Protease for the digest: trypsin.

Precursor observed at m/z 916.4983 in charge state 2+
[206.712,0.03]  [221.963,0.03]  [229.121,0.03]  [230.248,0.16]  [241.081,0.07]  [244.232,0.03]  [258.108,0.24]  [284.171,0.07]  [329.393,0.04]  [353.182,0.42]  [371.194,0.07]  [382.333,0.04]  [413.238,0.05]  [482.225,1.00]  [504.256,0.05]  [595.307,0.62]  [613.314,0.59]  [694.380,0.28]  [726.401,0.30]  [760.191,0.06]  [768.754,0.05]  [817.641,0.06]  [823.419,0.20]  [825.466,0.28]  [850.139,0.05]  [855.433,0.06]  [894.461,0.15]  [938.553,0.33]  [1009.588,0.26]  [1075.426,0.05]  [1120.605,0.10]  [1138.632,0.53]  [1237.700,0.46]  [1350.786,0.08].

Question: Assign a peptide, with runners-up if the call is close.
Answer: (pyro)-QIQELVEAIVLPMTHK
Confidence in the match: confident

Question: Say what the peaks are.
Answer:
284.171,y2
613.314,y5
726.401,y6
825.466,y7
938.553,y8
1009.588,y9
1138.632,y10
1237.700,y11
1350.786,y12
353.182,b3
482.225,b4
595.307,b5
694.380,b6
823.419,b7
894.461,b8
229.121,int VE
258.108,int QE
371.194,int IQE
413.238,int LVEA

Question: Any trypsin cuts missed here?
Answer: Count: 0.

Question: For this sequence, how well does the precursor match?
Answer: Calculated m/z: 916.5030; error: -5.1 ppm.